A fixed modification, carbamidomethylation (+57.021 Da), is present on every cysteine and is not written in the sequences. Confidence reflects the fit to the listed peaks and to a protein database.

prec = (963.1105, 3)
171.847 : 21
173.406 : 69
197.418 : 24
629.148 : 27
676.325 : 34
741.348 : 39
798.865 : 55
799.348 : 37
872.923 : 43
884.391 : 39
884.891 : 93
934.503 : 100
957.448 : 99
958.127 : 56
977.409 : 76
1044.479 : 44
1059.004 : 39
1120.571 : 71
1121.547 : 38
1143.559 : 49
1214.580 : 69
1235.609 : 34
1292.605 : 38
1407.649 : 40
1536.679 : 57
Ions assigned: 934.503 -> y8 | 1120.571 -> y10 | 1235.609 -> y11 | 1292.605 -> y12 | 1407.649 -> y13 | 1536.679 -> y14 | 1044.479 -> b9 | 1143.559 -> b10 | 1214.580 -> b11 | 676.325 -> b12^2 | 884.391 -> b16^2 | 977.409 -> b18^2 | 957.448 -> precursor-NH3^3
Call: RFNPEEAEAVAHEDGDGEPTVSEVFR
Chance of being right: 90%
Lower-ranked matches: n/a
Modifications: none; Elemental formula: C123H183N35O46; Theoretical neutral mass: 2886.3056 Da; Share of listed intensity explained: 58%; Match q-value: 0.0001; Organism: Ferrimicrobium acidiphilum; Stretches of unproven order: R1-A9, G17-E18, P19-R26

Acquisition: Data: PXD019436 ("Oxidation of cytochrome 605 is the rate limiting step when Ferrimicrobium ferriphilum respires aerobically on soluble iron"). Derived from Ferrimicrobium acidiphilum DSM 19497. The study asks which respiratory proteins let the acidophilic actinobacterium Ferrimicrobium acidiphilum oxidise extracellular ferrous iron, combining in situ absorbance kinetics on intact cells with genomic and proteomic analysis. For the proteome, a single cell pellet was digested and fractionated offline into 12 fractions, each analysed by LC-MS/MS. Recorded for this sample: strain: DSM 19497; material: cells. The proteins were cleaved with trypsin. Instrument: Orbitrap Fusion (fragmentation by HCD).